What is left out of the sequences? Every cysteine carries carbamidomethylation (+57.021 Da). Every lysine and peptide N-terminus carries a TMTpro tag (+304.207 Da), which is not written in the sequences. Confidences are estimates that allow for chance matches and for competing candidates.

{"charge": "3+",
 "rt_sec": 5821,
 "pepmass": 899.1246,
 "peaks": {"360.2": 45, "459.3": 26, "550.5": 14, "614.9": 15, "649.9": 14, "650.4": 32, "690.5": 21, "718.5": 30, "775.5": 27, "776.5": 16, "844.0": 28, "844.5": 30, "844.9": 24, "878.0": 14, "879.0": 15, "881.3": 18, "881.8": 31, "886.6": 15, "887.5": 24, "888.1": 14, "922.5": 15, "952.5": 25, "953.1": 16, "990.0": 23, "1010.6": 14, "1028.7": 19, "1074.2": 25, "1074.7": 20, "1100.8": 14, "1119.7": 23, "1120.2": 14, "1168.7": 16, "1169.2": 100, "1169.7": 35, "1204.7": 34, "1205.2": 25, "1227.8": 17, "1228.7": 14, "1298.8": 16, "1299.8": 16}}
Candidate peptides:
1) GALGSPVAAAGAAMQESFGCVVANR (probable, 90%)
PTMs: only the fixed ones; Formula: C108[13C]7H188N32[15N]2O36S2; Calculated mass: 2694.3542 Da; Intensity explained: 41%; Cleavages seen: 12 of 24; Residues whose order the peaks leave open: G1-S5, P6-V7, G11-A12, M14-E16, C20-V21, A23-R25
Interpreted peaks: 360.2: y3, 459.3: y4, 550.5: b10²⁺, 649.9: b13²⁺, 690.5: b5, 718.5: y6, 775.5: y7, 776.5: y7+i, 844.0: b16²⁺, 886.6: b7, 887.5: b17²⁺, 922.5: y8, 1010.6: b9-H2O, 1028.7: b9, 1168.7: b22²⁺, 1227.8: b12, 1228.7: b12+i, 1298.8: b13, 1299.8: b13+i

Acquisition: Sampled organism(s): Homo sapiens. Sample conditions: material: cultured cells; extract: OOPS interface (RNA-bound proteins); mixed conditions: mesothelioma patient-derived cell lines 7T, 8T, 13T and healthy primary control cells. Proteolysis was carried out with trypsin. Peptides were fragmented with CID and the spectra were recorded on Orbitrap Fusion Lumos. Fragments were measured at unit resolution, so match them within 0.5 m/z.